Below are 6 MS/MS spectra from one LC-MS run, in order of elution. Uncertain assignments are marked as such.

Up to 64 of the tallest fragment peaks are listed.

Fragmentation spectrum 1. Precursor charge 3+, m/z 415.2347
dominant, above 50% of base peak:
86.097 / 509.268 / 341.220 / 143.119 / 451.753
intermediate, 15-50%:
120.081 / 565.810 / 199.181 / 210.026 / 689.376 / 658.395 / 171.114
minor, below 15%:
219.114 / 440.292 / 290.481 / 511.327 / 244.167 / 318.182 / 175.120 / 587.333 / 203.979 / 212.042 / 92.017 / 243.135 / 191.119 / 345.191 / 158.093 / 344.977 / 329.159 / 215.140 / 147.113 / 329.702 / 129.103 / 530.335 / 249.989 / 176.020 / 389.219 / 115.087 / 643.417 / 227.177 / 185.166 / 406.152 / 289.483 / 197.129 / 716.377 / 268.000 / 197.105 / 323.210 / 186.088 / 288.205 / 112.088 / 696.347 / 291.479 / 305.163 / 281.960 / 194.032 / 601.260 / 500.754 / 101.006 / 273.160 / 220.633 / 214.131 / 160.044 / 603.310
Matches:
- LIDGRPAAQFR, probability 99%
Calculated monoisotopic mass: 1242.6833 Da; Order not fixed by the main ion series: G4-R5, P6-F10
Explained peaks:
86.097 → Imm-L/I
112.088 → Imm-R-NH3
120.081 → Imm-F
158.093 → y1-NH3
175.120 → y1
199.181 → a2
214.131 → internal GR
227.177 → b2
305.163 → y2-NH3
318.182 → b6-NH3++
329.159 → internal DGR
345.191 → y6++
389.219 → b8-NH3++
451.753 → y8++
500.754 → y9-NH3++
509.268 → y9++
565.810 → y10++
689.376 → y6

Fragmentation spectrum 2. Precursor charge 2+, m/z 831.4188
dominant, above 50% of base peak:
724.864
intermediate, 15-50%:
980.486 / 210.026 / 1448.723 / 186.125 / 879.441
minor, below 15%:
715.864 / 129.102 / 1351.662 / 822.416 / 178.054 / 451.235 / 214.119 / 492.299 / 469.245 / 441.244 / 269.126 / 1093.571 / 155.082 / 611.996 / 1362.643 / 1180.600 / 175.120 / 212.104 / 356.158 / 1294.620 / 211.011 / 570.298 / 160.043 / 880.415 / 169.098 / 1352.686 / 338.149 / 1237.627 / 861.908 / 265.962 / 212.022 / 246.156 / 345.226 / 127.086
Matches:
- NVPGGGSITGSNEFVAR, probability 99%
Calculated monoisotopic mass: 1660.8169 Da; Order not fixed by the main ion series: N1-V2, S11-E13
Explained peaks:
127.086 → internal PG-CO
155.082 → internal PG
175.120 → y1
186.125 → a2
212.104 → internal PGG
214.119 → b2
246.156 → y2
269.126 → internal PGGG
345.226 → y3
356.158 → internal PGGGS
469.245 → internal PGGGSI
492.299 → y4
715.864 → y15-H2O++
724.864 → y15++
822.416 → y7
879.441 → y8
980.486 → y9
1093.571 → y10
1180.600 → y11
1237.627 → y12
1351.662 → y14
1448.723 → y15

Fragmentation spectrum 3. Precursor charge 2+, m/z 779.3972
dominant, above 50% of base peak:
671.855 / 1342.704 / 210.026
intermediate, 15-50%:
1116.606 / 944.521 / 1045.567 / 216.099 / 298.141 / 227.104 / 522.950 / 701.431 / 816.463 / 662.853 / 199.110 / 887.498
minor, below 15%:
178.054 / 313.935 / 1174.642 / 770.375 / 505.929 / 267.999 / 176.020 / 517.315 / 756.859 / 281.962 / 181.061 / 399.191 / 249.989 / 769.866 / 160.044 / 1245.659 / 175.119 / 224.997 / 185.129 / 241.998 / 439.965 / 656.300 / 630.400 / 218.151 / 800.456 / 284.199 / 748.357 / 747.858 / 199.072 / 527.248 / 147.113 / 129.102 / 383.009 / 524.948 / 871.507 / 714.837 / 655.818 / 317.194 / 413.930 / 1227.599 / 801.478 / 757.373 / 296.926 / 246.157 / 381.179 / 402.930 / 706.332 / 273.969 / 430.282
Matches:
- SQPEATGADAISLAAR, probability 99%
Calculated monoisotopic mass: 1556.7794 Da; Order not fixed by the main ion series: S1-Q2
Explained peaks:
175.119 → y1
185.129 → internal AI
199.072 → b2-NH3
199.110 → internal PE-CO
216.099 → b2
227.104 → internal PE
246.157 → y2
298.141 → internal PEA
317.194 → y3
399.191 → internal PEAT
430.282 → y4
517.315 → y5
527.248 → internal PEATGA
630.400 → y6
662.853 → y14-H2O++
671.855 → y14++
701.431 → y7
816.463 → y8
887.498 → y9
944.521 → y10
1045.567 → y11
1116.606 → y12
1245.659 → y13
1342.704 → y14

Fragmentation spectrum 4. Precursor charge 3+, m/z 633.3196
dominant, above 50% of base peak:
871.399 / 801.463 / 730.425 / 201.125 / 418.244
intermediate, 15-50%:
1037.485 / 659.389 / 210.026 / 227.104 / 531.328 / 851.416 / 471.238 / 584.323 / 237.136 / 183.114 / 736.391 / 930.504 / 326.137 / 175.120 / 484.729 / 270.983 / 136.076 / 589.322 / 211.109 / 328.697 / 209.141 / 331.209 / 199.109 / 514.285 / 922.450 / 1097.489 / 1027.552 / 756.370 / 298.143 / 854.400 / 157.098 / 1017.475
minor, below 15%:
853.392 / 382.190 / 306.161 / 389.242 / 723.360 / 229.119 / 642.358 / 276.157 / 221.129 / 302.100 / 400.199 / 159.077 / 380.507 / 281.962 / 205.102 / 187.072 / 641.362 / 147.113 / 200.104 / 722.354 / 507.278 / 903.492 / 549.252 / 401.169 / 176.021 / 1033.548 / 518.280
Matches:
- HVYAIGDDPEAAQLSGVR, probability 99%
Calculated monoisotopic mass: 1896.9330 Da; Order not fixed by the main ion series: H1-V2, G6-D7, G16-V17
Explained peaks:
136.076 → Imm-Y
157.098 → internal GV
175.120 → y1
183.114 → internal LS-H2O
199.109 → internal PE-CO
200.104 → internal AQ
201.125 → internal LS
209.141 → a2
227.104 → internal PE
237.136 → b2
298.143 → internal PEA
331.209 → y3
382.190 → b3-H2O
400.199 → b3
401.169 → internal IGDD
418.244 → y4
471.238 → b4
484.729 → b9++
514.285 → y10++
531.328 → y5
549.252 → b10++
584.323 → b5
642.358 → y6-NH3
659.389 → y6
730.425 → y7
756.370 → b7
801.463 → y8
853.392 → b8-H2O
871.399 → b8
930.504 → y9
1027.552 → y10
1097.489 → b10

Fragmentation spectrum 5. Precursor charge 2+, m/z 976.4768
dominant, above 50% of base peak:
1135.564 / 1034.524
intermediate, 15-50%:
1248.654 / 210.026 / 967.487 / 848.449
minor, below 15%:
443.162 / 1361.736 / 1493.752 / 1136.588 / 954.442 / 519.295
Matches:
- QAMEMLLTGETIDATTAR, probability 90%
Calculated monoisotopic mass: 1950.9391 Da; Order not fixed by the main ion series: Q1-M5, G9-E10, T11-D13, A14-R18
Explained peaks:
443.162 → b4-NH3
519.295 → y5
848.449 → y8
967.487 → precursor-H2O++
1034.524 → y10
1135.564 → y11
1248.654 → y12
1361.736 → y13

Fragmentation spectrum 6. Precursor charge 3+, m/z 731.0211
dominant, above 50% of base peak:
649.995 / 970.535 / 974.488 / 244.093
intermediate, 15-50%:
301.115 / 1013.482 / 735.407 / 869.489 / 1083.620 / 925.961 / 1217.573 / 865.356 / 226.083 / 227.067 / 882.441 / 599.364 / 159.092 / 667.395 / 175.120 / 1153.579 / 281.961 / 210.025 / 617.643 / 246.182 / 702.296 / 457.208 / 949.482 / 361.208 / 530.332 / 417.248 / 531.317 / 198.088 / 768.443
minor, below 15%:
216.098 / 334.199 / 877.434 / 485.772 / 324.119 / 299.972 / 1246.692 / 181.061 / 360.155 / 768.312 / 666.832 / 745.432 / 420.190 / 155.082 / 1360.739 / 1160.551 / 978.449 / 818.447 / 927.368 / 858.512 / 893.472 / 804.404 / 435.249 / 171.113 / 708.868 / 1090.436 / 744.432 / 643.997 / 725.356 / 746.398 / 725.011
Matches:
- QDPPFDMNYITTTHILER, probability 50%
- QDPPFDMNYITTTHLLER, probability 50%
Mass alone cannot separate the I and L versions.
Explained peaks, assuming the first:
175.120 → y1
216.098 → a2
226.083 → b2-H2O
227.067 → b2-NH3
244.093 → b2
324.119 → b3-NH3
334.199 → y5++
360.155 → internal PFD
417.248 → y3
420.190 → b4-H2O
435.249 → y7++
457.208 → internal DPPF
485.772 → y8++
530.332 → y4
617.643 → y15+++
649.995 → y16+++
667.395 → y5
702.296 → internal PPFDMN
725.011 → precursor-H2O+++
725.356 → precursor-NH3+++
746.398 → y12++
768.443 → y6
869.489 → y7
877.434 → y14++
925.961 → y15++
927.368 → b8-H2O
970.535 → y8
974.488 → y16++
1083.620 → y9
1090.436 → b9-H2O
1246.692 → y10
1360.739 → y11
Probably co-isolated: DQGFMM(+15.99)GFGIDVK [z=2] - y2 246.182, b3 301.115, y3 361.208, y5 531.317, y7 735.407, y8 882.441, y9 1013.482, y10 1160.551, y11 1217.573

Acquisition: Proteins were cut into peptides with trypsin. MS used: Q Exactive.